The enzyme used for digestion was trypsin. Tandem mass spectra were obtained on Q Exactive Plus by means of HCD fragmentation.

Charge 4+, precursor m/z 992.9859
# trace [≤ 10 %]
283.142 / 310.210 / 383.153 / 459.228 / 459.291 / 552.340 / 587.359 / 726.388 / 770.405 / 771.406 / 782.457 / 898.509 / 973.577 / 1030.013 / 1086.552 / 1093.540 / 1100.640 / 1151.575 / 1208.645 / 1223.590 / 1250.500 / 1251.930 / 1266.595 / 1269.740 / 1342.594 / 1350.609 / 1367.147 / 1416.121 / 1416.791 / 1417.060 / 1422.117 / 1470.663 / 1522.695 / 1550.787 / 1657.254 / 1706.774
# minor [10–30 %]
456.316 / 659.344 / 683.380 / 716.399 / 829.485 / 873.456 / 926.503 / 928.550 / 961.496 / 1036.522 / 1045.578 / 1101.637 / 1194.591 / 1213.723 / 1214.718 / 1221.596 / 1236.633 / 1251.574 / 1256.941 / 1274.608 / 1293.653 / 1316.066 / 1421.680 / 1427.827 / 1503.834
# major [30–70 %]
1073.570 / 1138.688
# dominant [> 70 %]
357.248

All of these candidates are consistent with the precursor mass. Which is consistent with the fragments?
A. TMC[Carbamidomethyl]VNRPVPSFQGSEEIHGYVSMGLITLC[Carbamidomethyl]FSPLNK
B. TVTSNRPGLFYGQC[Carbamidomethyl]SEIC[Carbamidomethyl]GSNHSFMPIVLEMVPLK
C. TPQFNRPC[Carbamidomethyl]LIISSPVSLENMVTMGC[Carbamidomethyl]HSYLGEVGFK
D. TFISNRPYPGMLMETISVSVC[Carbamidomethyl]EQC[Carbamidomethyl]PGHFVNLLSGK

B

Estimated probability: 99%
Fragment annotation: [(357.248, "y3"), (1138.688, "y10"), (1073.570, "b10"), (659.344, "b6"), (926.503, "b9"), (1236.633, "b11"), (829.485, "y7"), (1194.591, "y21 2+"), (928.550, "y8"), (716.399, "y6"), (1256.941, "y33 3+"), (1503.834, "y13"), (1293.653, "b12"), (456.316, "y4"), (1045.578, "a10"), (683.380, "internal PIVLEM"), (1274.608, "y22 2+"), (587.359, "y5"), (1030.013, "y18 2+"), (310.210, "internal PIV"), (1416.121, "b25 2+"), (1086.552, "y19 2+"), (1208.645, "a11"), (1269.740, "y11"), (1367.147, "y24 2+"), (552.340, "internal PIVLE"), (1350.609, "b24 2+"), (459.228, "internal TSNR"), (898.509, "a9"), (1416.791, "y12")]